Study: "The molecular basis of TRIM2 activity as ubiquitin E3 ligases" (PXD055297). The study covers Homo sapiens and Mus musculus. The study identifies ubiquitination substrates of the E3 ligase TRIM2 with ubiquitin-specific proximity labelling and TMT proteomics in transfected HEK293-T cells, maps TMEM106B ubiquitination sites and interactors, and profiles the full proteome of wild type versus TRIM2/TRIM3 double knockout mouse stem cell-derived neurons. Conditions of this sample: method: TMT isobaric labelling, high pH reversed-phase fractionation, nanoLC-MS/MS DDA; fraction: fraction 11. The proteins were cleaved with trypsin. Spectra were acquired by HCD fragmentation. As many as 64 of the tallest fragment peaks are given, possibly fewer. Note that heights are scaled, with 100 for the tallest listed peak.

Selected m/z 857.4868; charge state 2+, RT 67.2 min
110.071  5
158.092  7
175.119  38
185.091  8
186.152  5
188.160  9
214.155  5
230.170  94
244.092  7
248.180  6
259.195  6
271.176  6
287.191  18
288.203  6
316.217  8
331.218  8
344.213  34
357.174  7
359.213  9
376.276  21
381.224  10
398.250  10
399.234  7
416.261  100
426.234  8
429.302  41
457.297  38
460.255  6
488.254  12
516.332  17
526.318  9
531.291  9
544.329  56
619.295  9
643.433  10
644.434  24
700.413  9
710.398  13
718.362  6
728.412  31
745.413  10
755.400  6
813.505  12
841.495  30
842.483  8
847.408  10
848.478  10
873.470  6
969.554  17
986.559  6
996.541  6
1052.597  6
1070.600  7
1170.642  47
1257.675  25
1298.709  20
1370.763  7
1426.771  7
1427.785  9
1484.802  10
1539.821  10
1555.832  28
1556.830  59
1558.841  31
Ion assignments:
| m/z | ion |
|---|---|
| 158.092 | y1-NH3 |
| 175.119 | y1 |
| 185.091 | internal SP |
| 230.170 | intact tag |
| 244.092 | internal DQ |
| 259.195 | a1 |
| 271.176 | y2-NH3 |
| 287.191 | b1 |
| 288.203 | y2 |
| 316.217 | a2 |
| 344.213 | b2 |
| 357.174 | internal LDQ |
| 398.250 | y3-H2O |
| 399.234 | y3-NH3 |
| 416.261 | y3 |
| 426.234 | internal PSIQ |
| 429.302 | a3 |
| 457.297 | b3 |
| 516.332 | a4 |
| 526.318 | b4-H2O |
| 531.291 | y4 |
| 544.329 | b4 |
| 700.413 | a6 |
| 710.398 | b6-H2O |
| 728.412 | b6 |
| 745.413 | y6 |
| 813.505 | a7 |
| 841.495 | b7 |
| 848.478 | parent-H2O++ |
| 873.470 | y7 |
| 969.554 | b8 |
| 986.559 | y8 |
| 1052.597 | b9-H2O |
| 1070.600 | b9 |
| 1170.642 | y10 |
| 1257.675 | y11 |
| 1298.709 | b11 |
| 1370.763 | y12 |
| 1426.771 | b12 |
| 1427.785 | y13 |
Candidates: {"(+229.16)-GGLSPSIQTLDQIR": "99%"}
Modifications: a TMT 6/10/11-plex tag on the N-terminus
Molecular formula: C71[13C]4H129N20[15N]O24
Cleavages seen: 12 of 13
Protein's organism: Homo sapiens
Observed mass: 1712.959 Da
Specificity: one end was not made by the enzyme